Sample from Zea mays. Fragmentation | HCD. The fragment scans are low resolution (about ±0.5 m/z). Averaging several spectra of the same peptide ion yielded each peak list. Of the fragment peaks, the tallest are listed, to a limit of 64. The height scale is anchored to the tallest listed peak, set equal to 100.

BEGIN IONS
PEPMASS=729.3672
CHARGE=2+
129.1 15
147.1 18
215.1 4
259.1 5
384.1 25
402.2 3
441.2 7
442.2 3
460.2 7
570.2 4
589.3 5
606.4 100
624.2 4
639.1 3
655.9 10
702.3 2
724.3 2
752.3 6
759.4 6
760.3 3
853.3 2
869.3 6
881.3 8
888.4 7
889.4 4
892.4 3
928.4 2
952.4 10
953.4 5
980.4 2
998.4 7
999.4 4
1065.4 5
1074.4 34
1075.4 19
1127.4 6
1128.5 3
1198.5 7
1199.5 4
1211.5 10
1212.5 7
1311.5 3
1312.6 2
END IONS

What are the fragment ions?
147.1: y1, 460.2: y4, 589.3: y5, 702.3: y6, 759.4: y7, 888.4: y8, 1074.4: y10, 1211.5: y11, 606.4: y11 2+, 655.9: y12 2+, 384.1: b3, 441.2: b4, 570.2: b5, 869.3: b8, 998.4: b9, 1127.4: b10, 1198.5: b11, 1311.5: b12, 129.1: y1-H2O, 980.4: b9-H2O, 760.3: y7 iso1, 889.4: y8 iso1, 1075.4: y10 iso1, 1128.5: b10 iso1, 1199.5: b11 iso1, 1212.5: y11 iso1, 1312.6: b12 iso1

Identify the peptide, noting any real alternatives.
FVHGEEGLEEALK (99%)